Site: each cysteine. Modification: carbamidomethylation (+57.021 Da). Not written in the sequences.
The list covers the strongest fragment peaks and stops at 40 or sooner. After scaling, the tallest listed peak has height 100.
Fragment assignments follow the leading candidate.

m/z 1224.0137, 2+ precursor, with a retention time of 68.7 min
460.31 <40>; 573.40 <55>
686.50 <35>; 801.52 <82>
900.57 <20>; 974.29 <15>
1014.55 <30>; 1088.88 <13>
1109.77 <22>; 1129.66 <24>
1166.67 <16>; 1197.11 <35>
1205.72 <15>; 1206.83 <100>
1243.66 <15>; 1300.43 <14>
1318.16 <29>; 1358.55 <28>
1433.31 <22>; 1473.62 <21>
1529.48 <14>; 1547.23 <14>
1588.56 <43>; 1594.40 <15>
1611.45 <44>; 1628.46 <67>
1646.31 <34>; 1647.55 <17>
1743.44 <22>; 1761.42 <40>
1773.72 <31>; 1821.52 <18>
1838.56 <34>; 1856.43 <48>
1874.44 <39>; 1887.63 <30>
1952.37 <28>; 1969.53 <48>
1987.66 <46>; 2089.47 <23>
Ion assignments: 460.31 = y4+, 573.40 = y5+ +L, 686.50 = y6+ +I, 801.52 = y7+ +D, 900.57 = y8+ +V, 1014.55 = y9+ +N, 1129.66 = y10+ +N[Deamidated], 1358.55 = y12+ +ND, 1473.62 = y13+ +D, 1588.56 = y14+ +D, 1773.72 = y16+ +GQ, 1887.63 = y17+ +N, 1109.77 = y20++ +QSD, 1166.67 = y21++ +N, 974.29 = b9+, 1318.16 = b12+ +DND, 1433.31 = b13+ +N[Deamidated], 1547.23 = b14+ +N, 1646.31 = b15+ +V, 1761.42 = b16+ +D, 1874.44 = b17+ +I, 1987.66 = b18+ +L, 1300.43 = b12-H2O+, 1529.48 = b14-H2O+, 1628.46 = b15-H2O+, 1743.44 = b16-H2O+
Peptide candidates:
1) DNQSDNGQDDNDN[Deamidated]NVDILGDLR - 0.85
2) DNQSDNGQDDN[Deamidated]DNNVDILGDLR - 0.10
The doubt is over which residue is modified.
Calculated monoisotopic mass: 2446.0116 Da | Error: +0.5 ppm | Intensity explained: 65% | Backbone bonds with an ion: 14 of 21 | Taxon: Nephila pilipes | Measured neutral mass: 2446.013 Da | Stretches of unproven order: Q3-D5, G7-Q8, N11-D12, G19-R22

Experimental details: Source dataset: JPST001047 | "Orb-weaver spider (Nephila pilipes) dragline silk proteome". Sampled organism(s): Nephila pilipes. Experimental condition: material: dragline silk. Digestion was done with trypsin. What were the spectra measured on? LTQ Orbitrap. Fragment masses are of low resolution, good to about 0.5 m/z.